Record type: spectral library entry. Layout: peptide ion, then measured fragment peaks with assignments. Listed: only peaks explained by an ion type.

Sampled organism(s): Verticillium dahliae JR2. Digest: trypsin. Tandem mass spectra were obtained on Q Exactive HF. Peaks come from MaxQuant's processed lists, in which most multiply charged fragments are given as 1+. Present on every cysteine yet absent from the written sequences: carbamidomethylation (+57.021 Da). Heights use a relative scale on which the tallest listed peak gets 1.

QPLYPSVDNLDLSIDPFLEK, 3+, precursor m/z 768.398
167.082;0.025 (int. PS-H2O)
173.129;0.068 (int. LS-CO)
183.112;0.029 (int. LS-H2O)
185.092;0.035 (int. PS)
187.108;0.046 (int. SV)
200.139;0.029 (int. NL-CO)
201.124;0.120 (int. LS)
208.108;0.038 (b2-H2O)
209.092;0.031 (b2-NH3)
215.102;0.039 (int. VD)
217.133;0.094 (int. PF-CO)
228.134;0.033 (int. NL)
229.118;0.065 (int. LD)
230.078;0.100 (int. DN)
243.134;0.025 (int. LE)
245.128;0.127 (int. PF)
258.145;0.074 (y2-H2O)
276.156;0.094 (y2)
298.140;0.076 (int. DLS-H2O)
316.152;0.052 (int. DLS)
339.203;0.035 (b3)
343.161;0.036 (int. DNL)
358.212;0.074 (int. PFL)
360.155;0.071 (int. DPF)
389.239;0.132 (y3)
399.188;0.152 (int. PSVD)
458.187;0.027 (int. DNLD)
473.240;0.060 (int. IDPF)
484.257;0.111 (b4-H2O)
485.242;0.179 (b4-NH3)
487.254;0.117 (int. PFLE)
502.266;0.083 (b4)
513.231;0.082 (int. PSVDN)
536.310;0.039 (y4)
633.361;1.000 (y5)
668.341;0.088 (b6-H2O)
686.353;0.062 (b6)
748.389;0.286 (y6)
785.419;0.100 (b7)
861.472;0.173 (y7)
882.433;0.082 (b8-H2O)
900.450;0.106 (b8)
948.503;0.417 (y8)
996.479;0.072 (b9-H2O)
997.469;0.057 (b9-NH3)
1014.490;0.175 (b9)
1061.591;0.149 (y9)
1176.611;0.141 (y10)
1224.580;0.100 (b11-H2O)
1242.595;0.067 (b11)
Conf.: confident, 99%

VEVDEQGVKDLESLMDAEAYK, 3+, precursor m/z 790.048
187.071;0.054 (int. DA)
201.087;0.050 (int. AE)
201.124;1.000 (a2)
215.102;0.051 (int. VD)
215.138;0.076 (int. LE-CO)
217.081;0.052 (int. ES)
229.118;0.993 (b2)
243.133;0.050 (int. LE)
245.078;0.111 (int. DE)
272.124;0.059 (int. AEA)
310.174;0.360 (y2)
328.186;0.064 (b3)
344.144;0.087 (int. EVD)
373.133;0.067 (int. DEQ)
381.212;0.271 (y3)
387.151;0.054 (int. DAEA)
430.154;0.069 (int. DEQG)
443.211;0.055 (b4)
510.254;0.147 (y4)
581.294;0.307 (y5)
696.320;0.329 (y6)
827.361;0.605 (y7)
940.452;0.167 (y8)
1027.475;0.354 (y9)
1099.520;0.091 (b10)
1156.524;0.122 (y10)
1269.585;0.094 (y11)
1384.618;0.092 (y12)
1512.719;0.049 (y13)
2140.015;0.260 (y19)
Conf.: confident, 99%